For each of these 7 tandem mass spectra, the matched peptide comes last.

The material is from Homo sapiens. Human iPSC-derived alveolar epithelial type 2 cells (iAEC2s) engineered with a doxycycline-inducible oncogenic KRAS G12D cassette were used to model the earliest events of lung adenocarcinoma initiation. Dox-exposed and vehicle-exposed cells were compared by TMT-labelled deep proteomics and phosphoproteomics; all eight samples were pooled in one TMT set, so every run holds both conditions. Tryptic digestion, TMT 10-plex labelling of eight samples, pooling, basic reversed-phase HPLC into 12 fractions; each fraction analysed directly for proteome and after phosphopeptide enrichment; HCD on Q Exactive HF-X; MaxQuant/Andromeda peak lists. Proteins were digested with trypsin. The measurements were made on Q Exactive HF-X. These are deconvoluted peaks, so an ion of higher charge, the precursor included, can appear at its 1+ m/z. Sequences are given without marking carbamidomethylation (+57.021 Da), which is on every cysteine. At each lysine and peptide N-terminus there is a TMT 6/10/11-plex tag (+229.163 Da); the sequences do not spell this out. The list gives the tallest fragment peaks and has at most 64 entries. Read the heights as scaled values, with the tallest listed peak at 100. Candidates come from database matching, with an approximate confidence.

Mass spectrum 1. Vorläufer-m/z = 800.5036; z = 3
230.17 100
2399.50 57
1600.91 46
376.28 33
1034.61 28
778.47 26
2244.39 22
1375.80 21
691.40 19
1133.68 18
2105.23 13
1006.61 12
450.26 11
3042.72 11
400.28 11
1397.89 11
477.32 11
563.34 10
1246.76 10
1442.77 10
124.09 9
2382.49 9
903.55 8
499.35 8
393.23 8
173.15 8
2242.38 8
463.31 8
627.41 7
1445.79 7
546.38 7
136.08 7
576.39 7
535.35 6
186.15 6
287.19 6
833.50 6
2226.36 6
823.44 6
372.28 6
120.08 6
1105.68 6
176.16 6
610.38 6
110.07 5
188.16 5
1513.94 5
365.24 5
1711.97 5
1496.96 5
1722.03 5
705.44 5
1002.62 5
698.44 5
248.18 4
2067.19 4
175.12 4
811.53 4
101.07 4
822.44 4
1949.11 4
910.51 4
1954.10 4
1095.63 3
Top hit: GLVQALQTKVTQQGLK
Reliability: 0.99
Also possible: -
Explained intensity: 38% | Neutral mass: 2398.489 Da
Peak annotations: y1 376.28; y3 546.38; y6 903.55; y7 1002.62; b1 287.19; b2 400.28; b3 499.35; b4 627.41; b5 698.44; b6 811.53; b9 1397.89; b10 1496.96; b4-NH3 610.38; a2 372.28; precursor 2399.50; immonium Q 101.07; intact tag 230.17

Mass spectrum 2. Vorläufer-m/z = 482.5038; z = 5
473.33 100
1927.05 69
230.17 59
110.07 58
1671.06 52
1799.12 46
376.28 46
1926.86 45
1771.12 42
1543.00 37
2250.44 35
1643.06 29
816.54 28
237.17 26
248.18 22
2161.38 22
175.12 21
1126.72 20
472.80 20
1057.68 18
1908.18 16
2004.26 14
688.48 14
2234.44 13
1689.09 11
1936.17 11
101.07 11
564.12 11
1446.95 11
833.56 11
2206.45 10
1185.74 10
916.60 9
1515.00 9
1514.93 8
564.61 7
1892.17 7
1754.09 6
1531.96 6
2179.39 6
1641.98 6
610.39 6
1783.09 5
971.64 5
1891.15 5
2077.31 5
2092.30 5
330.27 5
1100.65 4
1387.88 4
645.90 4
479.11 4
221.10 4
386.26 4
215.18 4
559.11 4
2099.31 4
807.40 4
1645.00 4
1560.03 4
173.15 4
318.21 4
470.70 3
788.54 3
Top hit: TKQQLQKQQHPK
Reliability: 0.99
Also possible: -
Explained intensity: 58% | Neutral mass: 2407.483 Da
Peak annotations: y1 376.28; y2 473.33; y2^2 237.17; y3 610.39; b2 688.48; b3 816.54; b4^2 472.80; b5 1057.68; b6 1185.74; b7 1543.00; b8 1671.06; b9 1799.12; b10 1936.17; a3 788.54; a7 1515.00; a8 1643.06; a9 1771.12; a10 1908.18; immonium Q 101.07; immonium H 110.07; intact tag 230.17

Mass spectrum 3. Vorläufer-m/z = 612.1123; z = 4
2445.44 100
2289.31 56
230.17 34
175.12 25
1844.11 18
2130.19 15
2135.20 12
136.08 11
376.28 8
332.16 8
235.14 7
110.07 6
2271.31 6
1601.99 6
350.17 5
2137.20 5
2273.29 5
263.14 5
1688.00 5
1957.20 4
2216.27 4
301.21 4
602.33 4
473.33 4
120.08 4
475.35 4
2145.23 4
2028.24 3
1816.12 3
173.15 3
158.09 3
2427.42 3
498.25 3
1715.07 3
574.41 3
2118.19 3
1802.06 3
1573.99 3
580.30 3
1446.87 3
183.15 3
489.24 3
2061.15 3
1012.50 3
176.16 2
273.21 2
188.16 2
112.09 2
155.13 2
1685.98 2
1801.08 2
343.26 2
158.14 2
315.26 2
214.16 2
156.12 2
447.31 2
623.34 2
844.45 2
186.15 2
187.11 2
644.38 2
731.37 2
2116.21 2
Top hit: ALTEKNKELEIAQDR
Reliability: 0.99
Also possible: -
Explained intensity: 51% | Neutral mass: 2444.420 Da
Peak annotations: y1 175.12; y4 489.24; y5 602.33; y6 731.37; y7 844.45; y11 1802.06; y14 2145.23; b1 301.21; b4 644.38; b8 1601.99; b9 1715.07; b10 1844.11; b11 1957.20; b12 2028.24; b14 2271.31; y1-NH3 158.09; a1 273.21; a8 1573.99; a10 1816.12; precursor 2445.44; immonium R-NH3 112.09; intact tag 230.17

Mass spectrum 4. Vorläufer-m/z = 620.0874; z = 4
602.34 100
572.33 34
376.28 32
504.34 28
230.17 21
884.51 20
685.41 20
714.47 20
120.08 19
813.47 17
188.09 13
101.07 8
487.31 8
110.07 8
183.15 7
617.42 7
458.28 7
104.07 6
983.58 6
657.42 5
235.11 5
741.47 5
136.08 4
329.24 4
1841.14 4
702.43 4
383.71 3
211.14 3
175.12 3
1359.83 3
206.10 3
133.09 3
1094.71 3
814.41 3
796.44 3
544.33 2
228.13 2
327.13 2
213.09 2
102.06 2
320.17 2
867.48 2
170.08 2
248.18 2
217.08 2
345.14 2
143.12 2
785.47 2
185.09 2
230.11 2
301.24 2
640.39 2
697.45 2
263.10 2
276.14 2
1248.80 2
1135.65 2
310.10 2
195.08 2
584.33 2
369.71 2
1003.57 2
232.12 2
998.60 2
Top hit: VENLQAVQTDFSSDPLQK
Reliability: 0.99
Also possible: -
Explained intensity: 61% | Neutral mass: 2476.320 Da
Peak annotations: y1 376.28; y2 504.34; y3 617.42; y4 714.47; y7 1003.57; b1 329.24; b2 458.28; b3 572.33; b4 685.41; b5 813.47; b6 884.51; b7 983.58; y2-NH3 487.31; y4-NH3 697.45; b5-NH3 796.44; b6-NH3 867.48; a1 301.24; a3 544.33; a4 657.42; a5 785.47; int PL-CO 183.15; int DP-CO 185.09; int PL 211.14; int DP 213.09; int TD 217.08; int NL 228.13; int QT 230.11; int FS 235.11; int DF 263.10; int QTD-H2O 327.13; int QTD 345.14; immonium Q 101.07; immonium E 102.06; immonium F 120.08; intact tag 230.17

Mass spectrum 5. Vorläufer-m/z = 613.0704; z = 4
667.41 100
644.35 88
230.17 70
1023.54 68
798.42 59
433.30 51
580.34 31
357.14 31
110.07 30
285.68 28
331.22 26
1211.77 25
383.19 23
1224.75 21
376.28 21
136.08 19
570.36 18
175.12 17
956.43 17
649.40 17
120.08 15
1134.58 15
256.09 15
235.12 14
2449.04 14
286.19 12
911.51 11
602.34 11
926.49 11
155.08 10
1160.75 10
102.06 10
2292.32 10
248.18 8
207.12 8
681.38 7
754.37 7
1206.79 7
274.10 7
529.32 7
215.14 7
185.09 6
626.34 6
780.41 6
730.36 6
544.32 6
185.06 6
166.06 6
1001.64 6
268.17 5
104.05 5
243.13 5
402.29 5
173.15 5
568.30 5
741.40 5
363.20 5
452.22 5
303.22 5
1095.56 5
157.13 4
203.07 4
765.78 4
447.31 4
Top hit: TPTDPGLDSALEPSGDPHGK
Reliability: 0.99
Also possible: -
Explained intensity: 73% | Neutral mass: 2448.252 Da
Peak annotations: y1 376.28; y2 433.30; y3 570.36; y3^2 285.68; y4 667.41; y7 926.49; y8 1023.54; b1 331.22; b3 529.32; b4 644.35; b5 741.40; b6 798.42; b7 911.51; y4-H2O 649.40; y9-H2O 1134.58; b4-H2O 626.34; b6-H2O 780.41; b9-H2O 1095.56; a1 303.22; int PG 155.08; int DS-H2O 185.06; int PS 185.09; int DS 203.07; int PH-CO 207.12; int LE-CO 215.14; int PH 235.12; int LE 243.13; int DSA-H2O 256.09; int PGL 268.17; int DSA 274.10; int PSGD 357.14; int DPGL 383.19; immonium E 102.06; immonium H 110.07; intact tag 230.17

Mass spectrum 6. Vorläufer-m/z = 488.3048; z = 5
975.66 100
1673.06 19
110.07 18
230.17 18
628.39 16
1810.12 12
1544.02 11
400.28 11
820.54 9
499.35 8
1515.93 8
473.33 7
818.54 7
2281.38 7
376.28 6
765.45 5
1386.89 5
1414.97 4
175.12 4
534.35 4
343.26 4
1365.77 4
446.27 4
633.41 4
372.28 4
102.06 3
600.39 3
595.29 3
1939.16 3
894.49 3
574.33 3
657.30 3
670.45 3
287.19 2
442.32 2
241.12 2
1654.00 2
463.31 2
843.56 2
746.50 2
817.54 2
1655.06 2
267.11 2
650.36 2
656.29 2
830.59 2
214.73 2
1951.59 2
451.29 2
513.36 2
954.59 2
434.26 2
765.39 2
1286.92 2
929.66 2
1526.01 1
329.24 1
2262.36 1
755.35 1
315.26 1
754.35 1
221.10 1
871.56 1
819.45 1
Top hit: GIVEHEEQKVKPK
Reliability: 0.99
Also possible: -
Explained intensity: 43% | Neutral mass: 2436.488 Da
Peak annotations: y1 376.28; y2 473.33; y3 830.59; y4 929.66; y5 1286.92; y6 1414.97; y7 1544.02; y8 1673.06; y9 1810.12; y10 1939.16; b1 287.19; b2 400.28; b3 499.35; b4 628.39; b5 765.45; b6 894.49; y7-H2O 1526.01; y8-H2O 1655.06; a2 372.28; a4 600.39; immonium E 102.06; immonium H 110.07; intact tag 230.17

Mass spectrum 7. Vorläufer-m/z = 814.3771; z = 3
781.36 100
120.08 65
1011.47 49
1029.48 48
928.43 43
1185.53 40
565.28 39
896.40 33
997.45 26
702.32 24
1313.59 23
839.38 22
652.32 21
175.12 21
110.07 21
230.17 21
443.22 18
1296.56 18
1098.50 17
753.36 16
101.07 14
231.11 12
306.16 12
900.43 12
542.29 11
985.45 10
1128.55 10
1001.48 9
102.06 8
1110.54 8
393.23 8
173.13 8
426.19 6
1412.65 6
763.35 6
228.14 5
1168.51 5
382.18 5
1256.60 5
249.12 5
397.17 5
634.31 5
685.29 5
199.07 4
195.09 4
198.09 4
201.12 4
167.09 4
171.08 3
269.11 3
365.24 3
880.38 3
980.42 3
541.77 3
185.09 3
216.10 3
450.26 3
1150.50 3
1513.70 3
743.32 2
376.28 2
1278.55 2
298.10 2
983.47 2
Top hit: YGDSEFTVQSTTGHCVHMR
Reliability: 0.99
Also possible: -
Explained intensity: 95% | Neutral mass: 2440.109 Da
Peak annotations: y1 175.12; y2 306.16; y3 443.22; y4 542.29; y5 702.32; y6 839.38; y7 896.40; y8 997.45; y9 1098.50; y10 1185.53; y11 1313.59; y12 1412.65; y13 1513.70; b1 393.23; b2 450.26; b3 565.28; b4 652.32; b5 781.36; b6 928.43; b7 1029.48; b8 1128.55; b9 1256.60; y3-NH3 426.19; y5-NH3 685.29; y8-NH3 980.42; y10-NH3 1168.51; y11-NH3 1296.56; b4-H2O 634.31; b5-H2O 763.35; b7-H2O 1011.47; b8-H2O 1110.54; a1 365.24; a5 753.36; a6 900.43; a7 1001.48; int GH-CO 167.09; int TV-CO 173.13; int GH 195.09; int QS-H2O 198.09; int TV 201.12; int QS 216.10; int VQ 228.14; int FT-H2O 231.11; int FT 249.12; int HM 269.11; int HC 298.10; int HCV 397.17; immonium Q 101.07; immonium E 102.06; immonium H 110.07; immonium F 120.08; intact tag 230.17